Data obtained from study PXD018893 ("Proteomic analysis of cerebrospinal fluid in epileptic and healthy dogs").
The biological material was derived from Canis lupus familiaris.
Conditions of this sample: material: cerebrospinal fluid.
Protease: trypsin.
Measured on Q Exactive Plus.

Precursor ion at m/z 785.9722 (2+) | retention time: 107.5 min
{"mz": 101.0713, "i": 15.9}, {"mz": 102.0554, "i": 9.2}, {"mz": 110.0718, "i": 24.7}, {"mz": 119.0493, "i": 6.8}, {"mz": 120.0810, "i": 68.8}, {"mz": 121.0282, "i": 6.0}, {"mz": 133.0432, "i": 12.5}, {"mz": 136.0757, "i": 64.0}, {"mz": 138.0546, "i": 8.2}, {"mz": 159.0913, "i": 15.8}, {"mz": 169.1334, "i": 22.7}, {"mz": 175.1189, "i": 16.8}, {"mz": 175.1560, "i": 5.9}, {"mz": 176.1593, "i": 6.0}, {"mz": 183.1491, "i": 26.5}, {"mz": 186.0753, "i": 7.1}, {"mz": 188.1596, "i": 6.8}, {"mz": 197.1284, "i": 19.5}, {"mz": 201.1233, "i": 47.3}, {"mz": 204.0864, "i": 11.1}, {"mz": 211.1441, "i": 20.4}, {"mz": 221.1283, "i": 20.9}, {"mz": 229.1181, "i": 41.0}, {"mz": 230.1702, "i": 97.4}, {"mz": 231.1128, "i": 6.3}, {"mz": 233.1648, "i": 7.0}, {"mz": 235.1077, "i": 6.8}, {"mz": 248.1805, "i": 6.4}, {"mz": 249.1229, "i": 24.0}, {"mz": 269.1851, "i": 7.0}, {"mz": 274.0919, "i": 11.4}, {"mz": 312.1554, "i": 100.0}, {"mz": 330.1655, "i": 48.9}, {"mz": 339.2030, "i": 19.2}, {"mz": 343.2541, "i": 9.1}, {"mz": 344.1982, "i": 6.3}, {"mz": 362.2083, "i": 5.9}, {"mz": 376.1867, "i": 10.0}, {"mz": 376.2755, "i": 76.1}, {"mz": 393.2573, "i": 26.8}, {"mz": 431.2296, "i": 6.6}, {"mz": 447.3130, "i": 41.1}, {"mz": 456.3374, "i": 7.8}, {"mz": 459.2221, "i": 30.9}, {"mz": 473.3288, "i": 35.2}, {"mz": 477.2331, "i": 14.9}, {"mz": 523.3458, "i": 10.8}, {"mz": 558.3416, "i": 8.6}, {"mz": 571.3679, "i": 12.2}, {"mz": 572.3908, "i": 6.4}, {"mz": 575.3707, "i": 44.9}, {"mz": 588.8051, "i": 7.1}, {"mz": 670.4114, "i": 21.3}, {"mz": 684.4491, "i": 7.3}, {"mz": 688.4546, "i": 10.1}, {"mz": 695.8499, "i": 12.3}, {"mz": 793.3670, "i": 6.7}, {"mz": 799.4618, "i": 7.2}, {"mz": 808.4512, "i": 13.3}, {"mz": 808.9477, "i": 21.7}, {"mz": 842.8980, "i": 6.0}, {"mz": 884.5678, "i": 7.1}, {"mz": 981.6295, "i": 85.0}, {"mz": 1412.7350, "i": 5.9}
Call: DLTFLPVPIQAK[TMT6plex]
Assignment confidence: very high, 99%
Mass error: -2.2 ppm
Matched intensity: 66%
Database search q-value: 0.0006
Residues the ladder does not order: D1-L2, V7-P8
Annotation: immonium Q 101.0713; immonium F 120.0810; PV-28 internal 169.1334; LP-28 internal 183.1491; PV internal 197.1284; a2 201.1233; LP internal 211.1441; TF-28 internal 221.1283; b2 229.1181; whole tag 230.1702; TF-18 internal 231.1128; TF internal 249.1229; b3-18 312.1554; b3 330.1655; PIQ internal 339.2030; LTF-18 internal 344.1982; LTF internal 362.2083; y1 376.2755; y2 447.3130; b4-18 459.2221; b4 477.2331; y3-17 558.3416; y3 575.3707; y4 688.4546; y6 884.5678; y7 981.6295